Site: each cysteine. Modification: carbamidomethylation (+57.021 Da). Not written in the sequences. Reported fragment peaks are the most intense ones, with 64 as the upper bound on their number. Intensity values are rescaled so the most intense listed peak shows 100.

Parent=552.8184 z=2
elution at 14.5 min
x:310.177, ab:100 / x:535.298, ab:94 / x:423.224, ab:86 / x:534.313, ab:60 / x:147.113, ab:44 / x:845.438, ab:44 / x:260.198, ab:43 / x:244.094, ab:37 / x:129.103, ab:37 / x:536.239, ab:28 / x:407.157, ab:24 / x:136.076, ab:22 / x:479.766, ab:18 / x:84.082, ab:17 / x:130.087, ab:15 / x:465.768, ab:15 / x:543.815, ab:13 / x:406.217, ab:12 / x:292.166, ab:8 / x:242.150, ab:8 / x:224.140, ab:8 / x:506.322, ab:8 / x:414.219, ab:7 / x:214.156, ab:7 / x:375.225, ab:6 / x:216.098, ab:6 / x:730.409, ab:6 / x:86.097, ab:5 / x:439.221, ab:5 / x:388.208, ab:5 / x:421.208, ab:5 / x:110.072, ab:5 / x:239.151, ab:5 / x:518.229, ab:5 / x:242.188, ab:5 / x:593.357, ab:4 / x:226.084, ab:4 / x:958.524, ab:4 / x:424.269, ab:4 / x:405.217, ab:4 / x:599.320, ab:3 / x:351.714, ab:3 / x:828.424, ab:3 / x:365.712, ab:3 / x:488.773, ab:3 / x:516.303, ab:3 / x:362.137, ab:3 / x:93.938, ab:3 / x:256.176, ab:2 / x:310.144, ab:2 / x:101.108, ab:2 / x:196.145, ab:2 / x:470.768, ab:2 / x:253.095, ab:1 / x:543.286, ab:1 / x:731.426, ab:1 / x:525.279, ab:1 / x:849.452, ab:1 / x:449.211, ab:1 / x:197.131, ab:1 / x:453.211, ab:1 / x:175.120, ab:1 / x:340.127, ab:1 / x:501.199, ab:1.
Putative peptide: VRLHSHDIK
Assignment confidence: secure
Mods: none; Precursor error: +2.1 ppm; Matched intensity: 44%; Cleavages seen: 6 of 8; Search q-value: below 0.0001; From protein: Stromal cell-derived factor 2-like protein 1 (Sdf2l1, Q9ESP1); Protein's organism: Mus musculus; Precursor neutral mass: 1103.622 Da; Order not fixed by the main ion series: V1-R2, L3-H4
Peak labels: 84.082 (immonium K-NH3), 86.097 (immonium L/I), 101.108 (immonium K), 110.072 (immonium H), 129.103 (y1-H2O), 130.087 (y1-NH3), 147.113 (y1), 239.151 (b2-NH3), 242.188 (y2-H2O), 256.176 (b2), 260.198 (y2), 340.127 (internal SHD), 365.712 (b6(2+)), 375.225 (y3), 414.219 (b7-H2O(2+)), 423.224 (b7(2+)), 453.211 (internal SHDI), 479.766 (b8(2+)), 506.322 (b4), 543.815 (precursor-H2O(2+)), 593.357 (b5), 599.320 (y5), 730.409 (b6), 828.424 (b7-NH3), 845.438 (b7), 849.452 (y7), 958.524 (b8)

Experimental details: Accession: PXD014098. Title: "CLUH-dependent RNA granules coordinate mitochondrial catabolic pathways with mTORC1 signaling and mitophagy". Biological source: Mus musculus. Sample conditions: material: primary hepatocytes; genotype: liver-specific Cluh knockout. The protein sample was treated with trypsin for digestion. Acquisition details: instrument Q Exactive, fragmentation HCD.